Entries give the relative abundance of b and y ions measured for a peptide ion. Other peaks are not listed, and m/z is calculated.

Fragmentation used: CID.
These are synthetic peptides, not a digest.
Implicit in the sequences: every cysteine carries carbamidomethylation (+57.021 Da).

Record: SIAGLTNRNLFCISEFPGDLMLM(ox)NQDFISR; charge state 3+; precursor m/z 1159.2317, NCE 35
1) peak 375.2350 50 <y3>
2) peak 383.1981 20 <y6++>
3) peak 407.2325 20 <b8++>
4) peak 440.2196 30 <y7++>
5) peak 442.2660 20 <b5>
6) peak 513.7373 40 <y8++>
7) peak 520.7960 30 <b10++>
8) peak 522.3035 90 <y4>
9) peak 543.3137 20 <b6>
10) peak 570.2793 20 <y9++>
11) peak 594.3302 20 <b11++>
12) peak 637.3304 110 <y5>
13) peak 657.3566 50 <b7>
14) peak 674.3455 80 <b12++>
15) peak 692.3416 30 <y11++>
16) peak 730.8876 90 <b13++>
17) peak 749.8550 30 <y12++>
18) peak 765.3890 110 <y6>
19) peak 774.4036 80 <b14++>
20) peak 778.3658 30 <y13++>
21) peak 813.4577 80 <b8>
22) peak 826.8922 1000 <y14++>
23) peak 838.9249 80 <b15++>
24) peak 879.4319 350 <y7>
25) peak 900.4264 390 <y15++>
26) peak 927.5007 50 <b9>
27) peak 960.9855 70 <b17++>
28) peak 964.9477 140 <y16++>
29) peak 989.4962 80 <b18++>
30) peak 1008.4637 200 <y17++>
31) peak 1026.4673 270 <y8>
32) peak 1040.5847 200 <b10>
33) peak 1047.0096 120 <b19++>
34) peak 1065.0057 140 <y18++>
35) peak 1103.5516 260 <b20++>
36) peak 1139.5514 450 <y9>
37) peak 1145.0211 110 <y19++>
38) peak 1169.0719 40 <b21++>
39) peak 1187.6531 230 <b11>
40) peak 1218.5553 140 <y20++>
41) peak 1225.6140 110 <b22++>
42) peak 1270.5918 270 <y10>
43) peak 1275.0973 90 <y21++>
44) peak 1299.1317 230 <b23++>
45) peak 1332.1188 70 <y22++>
46) peak 1347.6838 100 <b12>
47) peak 1356.1531 70 <b24++>
48) peak 1383.6759 150 <y11>
49) peak 1410.1693 90 <y23++>
50) peak 1420.1824 90 <b25++>
51) peak 1460.7678 400 <b13>
52) peak 1467.1908 60 <y24++>
53) peak 1477.6959 90 <b26++>
54) peak 1498.7029 130 <y12>
55) peak 1517.7146 70 <y25++>
56) peak 1547.7999 60 <b14>
57) peak 1551.2301 100 <b27++>
58) peak 1555.7244 120 <y13>
59) peak 1574.2566 30 <y26++>
60) peak 1602.7673 50 <y27++>
61) peak 1607.7721 210 <b28++>
62) peak 1638.2859 40 <y28++>
63) peak 1651.2882 80 <b29++>
64) peak 1652.7771 500 <y14>
65) peak 1676.8424 240 <b15>
66) peak 1694.8280 10 <y29++>
67) peak 1799.8455 80 <y15>
68) peak 1823.9109 250 <b16>
69) peak 1920.9636 20 <b17>
70) peak 1928.8881 20 <y16>
71) peak 1977.9851 20 <b18>

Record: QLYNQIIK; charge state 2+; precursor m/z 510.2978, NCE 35
1) peak 147.1128 10 <y1>
2) peak 242.1499 10 <b2>
3) peak 260.1969 20 <y2>
4) peak 373.2809 20 <y3>
5) peak 389.7265 40 <y6++>
6) peak 501.3395 1000 <y4>
7) peak 615.3824 40 <y5>
8) peak 778.4457 40 <y6>

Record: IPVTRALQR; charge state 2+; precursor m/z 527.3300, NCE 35
1) peak 175.1190 320 <y1>
2) peak 211.1441 90 <b2>
3) peak 244.1530 20 <y4++>
4) peak 284.1843 20 <b5++>
5) peak 303.1775 70 <y2>
6) peak 310.2125 70 <b3>
7) peak 319.7029 30 <b6++>
8) peak 322.2036 20 <y5++>
9) peak 372.7274 110 <y6++>
10) peak 376.2449 20 <b7++>
11) peak 411.2602 40 <b4>
12) peak 416.2616 110 <y3>
13) peak 422.2616 90 <y7++>
14) peak 440.2742 210 <b8++>
15) peak 470.7880 1000 <y8++>
16) peak 487.2987 330 <y4>
17) peak 567.3613 140 <b5>
18) peak 638.3984 110 <b6>
19) peak 643.3998 40 <y5>
20) peak 744.4475 70 <y6>
21) peak 751.4825 120 <b7>
22) peak 843.5159 50 <y7>
23) peak 879.5411 790 <b8>
24) peak 940.5687 30 <y8>

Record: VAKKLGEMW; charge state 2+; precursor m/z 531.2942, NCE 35
1) peak 171.1128 60 <b2>
2) peak 205.0972 310 <y1>
3) peak 299.2078 40 <b3>
4) peak 336.1376 230 <y2>
5) peak 427.3027 70 <b4>
6) peak 429.2493 290 <b8++>
7) peak 446.2415 680 <y7++>
8) peak 481.7600 750 <y8++>
9) peak 522.2017 1000 <y4>
10) peak 540.3868 80 <b5>
11) peak 597.4083 50 <b6>
12) peak 635.2858 100 <y5>
13) peak 726.4509 210 <b7>
14) peak 763.3807 320 <y6>
15) peak 857.4913 430 <b8>
16) peak 891.4757 330 <y7>
17) peak 962.5128 70 <y8>

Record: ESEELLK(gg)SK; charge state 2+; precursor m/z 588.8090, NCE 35
1) peak 217.0819 30 <b2>
2) peak 234.1448 280 <y2>
3) peak 346.1245 40 <b3>
4) peak 416.2504 30 <y6++>
5) peak 472.2402 90 <b7++>
6) peak 475.1671 110 <b4>
7) peak 476.2827 1000 <y3>
8) peak 480.7717 100 <y7++>
9) peak 515.7562 60 <b8++>
10) peak 524.2877 160 <y8++>
11) peak 701.3352 160 <b6>
12) peak 702.4509 400 <y5>
13) peak 831.4935 140 <y6>
14) peak 943.4731 140 <b7>
15) peak 960.5360 60 <y7>
16) peak 1030.5051 110 <b8>
17) peak 1047.5681 40 <y8>

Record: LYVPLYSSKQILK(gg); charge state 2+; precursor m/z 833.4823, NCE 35
1) peak 261.1557 130 <y1>
2) peak 277.1547 90 <b2>
3) peak 374.2398 170 <y2>
4) peak 376.2231 50 <b3>
5) peak 473.2758 10 <b4>
6) peak 487.3239 40 <y3>
7) peak 540.8060 20 <y8++>
8) peak 586.3599 20 <b5>
9) peak 597.3481 20 <y9++>
10) peak 615.3824 30 <y4>
11) peak 645.8745 1000 <y10++>
12) peak 646.8661 10 <b11++>
13) peak 695.4086 280 <y11++>
14) peak 743.4774 50 <y5>
15) peak 749.4232 70 <b6>
16) peak 776.9403 140 <y12++>
17) peak 917.5414 230 <y7>
18) peak 923.4873 10 <b8>
19) peak 1051.5823 20 <b9>
20) peak 1080.6047 150 <y8>
21) peak 1179.6409 30 <b10>
22) peak 1193.6888 20 <y9>
23) peak 1290.7416 450 <y10>
24) peak 1292.7249 140 <b11>
25) peak 1389.8101 20 <y11>
26) peak 1405.8090 230 <b12>

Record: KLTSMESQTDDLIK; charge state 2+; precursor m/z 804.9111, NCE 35
1) peak 242.1863 50 <b2>
2) peak 260.1969 50 <y2>
3) peak 343.2340 40 <b3>
4) peak 373.2809 160 <y3>
5) peak 430.2660 30 <b4>
6) peak 460.2402 10 <y8++>
7) peak 488.3079 360 <y4>
8) peak 503.7473 20 <b9++>
9) peak 561.3065 140 <b5>
10) peak 590.2817 20 <y10++>
11) peak 603.3348 70 <y5>
12) peak 618.7743 110 <b11++>
13) peak 633.7977 20 <y11++>
14) peak 675.3163 90 <b12++>
15) peak 684.3216 70 <y12++>
16) peak 690.3491 290 <b6>
17) peak 704.3825 220 <y6>
18) peak 731.8583 130 <b13++>
19) peak 740.8636 60 <y13++>
20) peak 777.3811 190 <b7>
21) peak 832.4411 80 <y7>
22) peak 905.4397 110 <b8>
23) peak 919.4731 1000 <y8>
24) peak 1006.4874 80 <b9>
25) peak 1048.5157 500 <y9>
26) peak 1121.5143 390 <b10>
27) peak 1179.5562 230 <y10>
28) peak 1236.5413 380 <b11>
29) peak 1266.5883 340 <y11>
30) peak 1349.6254 400 <b12>
31) peak 1367.6359 690 <y12>
32) peak 1462.7094 380 <b13>
33) peak 1480.7200 290 <y13>

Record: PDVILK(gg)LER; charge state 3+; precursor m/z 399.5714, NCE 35
1) peak 175.1190 130 <y1>
2) peak 209.1264 10 <y3++>
3) peak 213.0870 100 <b2>
4) peak 304.1616 400 <y2>
5) peak 312.1554 310 <b3>
6) peak 330.1954 670 <y4++>
7) peak 386.7374 440 <y5++>
8) peak 390.7343 170 <b6++>
9) peak 417.2456 1000 <y3>
10) peak 425.2395 450 <b4>
11) peak 443.2794 60 <y6++>
12) peak 447.2764 10 <b7++>
13) peak 492.8137 130 <y7++>
14) peak 511.7977 40 <b8++>
15) peak 538.3235 530 <b5>
16) peak 550.3271 50 <y8++>
17) peak 659.3835 160 <y4>
18) peak 772.4676 10 <y5>
19) peak 780.4614 20 <b6>

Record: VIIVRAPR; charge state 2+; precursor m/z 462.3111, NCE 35
1) peak 175.1190 180 <y1>
2) peak 213.1598 300 <b2>
3) peak 250.1586 40 <y4++>
4) peak 272.1717 120 <y2>
5) peak 291.2103 20 <b5++>
6) peak 299.6928 50 <y5++>
7) peak 326.2438 100 <b3>
8) peak 326.7289 40 <b6++>
9) peak 343.2088 210 <y3>
10) peak 356.2348 1000 <y6++>
11) peak 375.2552 40 <b7++>
12) peak 412.7769 120 <y7++>
13) peak 425.3122 40 <b4>
14) peak 499.3099 50 <y4>
15) peak 581.4133 430 <b5>
16) peak 598.3784 110 <y5>
17) peak 652.4504 120 <b6>
18) peak 711.4624 270 <y6>
19) peak 749.5032 60 <b7>

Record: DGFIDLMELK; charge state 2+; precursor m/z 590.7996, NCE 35
1) peak 260.1969 70 <y2>
2) peak 320.1241 490 <b3>
3) peak 374.6991 10 <y6++>
4) peak 389.2395 140 <y3>
5) peak 431.2411 40 <y7++>
6) peak 433.2082 200 <b4>
7) peak 504.7754 280 <y8++>
8) peak 520.2800 220 <y4>
9) peak 533.2861 40 <y9++>
10) peak 548.2351 120 <b5>
11) peak 633.3640 150 <y5>
12) peak 661.3192 90 <b6>
13) peak 748.3909 1000 <y6>
14) peak 792.3597 120 <b7>
15) peak 861.4750 920 <y7>
16) peak 921.4022 80 <b8>
17) peak 1008.5435 30 <y8>
18) peak 1034.4863 80 <b9>

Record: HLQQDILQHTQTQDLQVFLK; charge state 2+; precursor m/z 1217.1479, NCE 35
1) peak 379.2088 30 <b3>
2) peak 407.2653 80 <y3>
3) peak 506.3337 120 <y4>
4) peak 507.2674 40 <b4>
5) peak 607.8174 20 <b10++>
6) peak 610.3377 70 <y10++>
7) peak 622.2944 210 <b5>
8) peak 634.3923 100 <y5>
9) peak 660.8615 70 <y11++>
10) peak 671.8467 20 <b11++>
11) peak 722.3706 10 <b12++>
12) peak 729.3910 90 <y12++>
13) peak 735.3784 220 <b6>
14) peak 747.4763 470 <y6>
15) peak 786.3999 40 <b13++>
16) peak 843.9133 130 <b14++>
17) peak 848.4625 320 <b7>
18) peak 849.9623 50 <y14++>
19) peak 862.5033 210 <y7>
20) peak 900.4554 190 <b15++>
21) peak 906.5043 40 <y15++>
22) peak 964.0178 40 <y16++>
23) peak 964.4847 570 <b16++>
24) peak 976.5211 590 <b8>
25) peak 990.5618 120 <y8>
26) peak 1014.0189 820 <b17++>
27) peak 1028.0471 40 <y17++>
28) peak 1087.5531 1000 <b18++>
29) peak 1091.6095 440 <y9>
30) peak 1113.5800 480 <b9>
31) peak 1144.0951 950 <b19++>
32) peak 1148.6184 210 <y19++>
33) peak 1219.6681 20 <y10>
34) peak 1320.7158 530 <y11>
35) peak 1342.6863 210 <b11>
36) peak 1443.7339 90 <b12>
37) peak 1457.7747 850 <y12>
38) peak 1571.7925 210 <b13>
39) peak 1585.8333 290 <y13>
40) peak 1686.8195 810 <b14>
41) peak 1698.9174 430 <y14>
42) peak 1799.9034 210 <b15>
43) peak 1812.0015 450 <y15>
44) peak 1927.0283 160 <y16>
45) peak 1927.9620 250 <b16>